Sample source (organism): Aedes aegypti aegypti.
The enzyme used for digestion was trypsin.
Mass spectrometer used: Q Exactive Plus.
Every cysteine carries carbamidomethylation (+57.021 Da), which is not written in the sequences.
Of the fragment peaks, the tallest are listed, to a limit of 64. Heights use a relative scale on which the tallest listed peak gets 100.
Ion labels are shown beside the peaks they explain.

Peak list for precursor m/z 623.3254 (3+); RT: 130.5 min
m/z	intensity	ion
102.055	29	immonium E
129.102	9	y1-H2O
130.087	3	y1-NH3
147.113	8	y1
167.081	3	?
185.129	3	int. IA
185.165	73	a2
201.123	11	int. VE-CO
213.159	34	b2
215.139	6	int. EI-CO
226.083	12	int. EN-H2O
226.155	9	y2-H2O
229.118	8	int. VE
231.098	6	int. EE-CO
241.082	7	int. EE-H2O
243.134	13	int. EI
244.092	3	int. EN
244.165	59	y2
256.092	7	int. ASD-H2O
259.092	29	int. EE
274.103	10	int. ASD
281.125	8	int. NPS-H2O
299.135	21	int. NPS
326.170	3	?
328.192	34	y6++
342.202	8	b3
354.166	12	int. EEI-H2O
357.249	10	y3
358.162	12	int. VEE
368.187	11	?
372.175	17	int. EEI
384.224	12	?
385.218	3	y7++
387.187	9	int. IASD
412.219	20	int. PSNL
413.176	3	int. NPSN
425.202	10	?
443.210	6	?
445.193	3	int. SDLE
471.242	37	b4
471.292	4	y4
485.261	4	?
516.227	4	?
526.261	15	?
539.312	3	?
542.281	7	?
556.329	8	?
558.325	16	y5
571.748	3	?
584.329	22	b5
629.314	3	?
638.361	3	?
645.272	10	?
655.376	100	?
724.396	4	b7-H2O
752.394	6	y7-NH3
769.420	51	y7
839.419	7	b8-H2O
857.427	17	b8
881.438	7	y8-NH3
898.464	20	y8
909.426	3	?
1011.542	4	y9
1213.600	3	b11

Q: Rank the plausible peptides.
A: LVEEIASDLENPSNLPK, probability 99%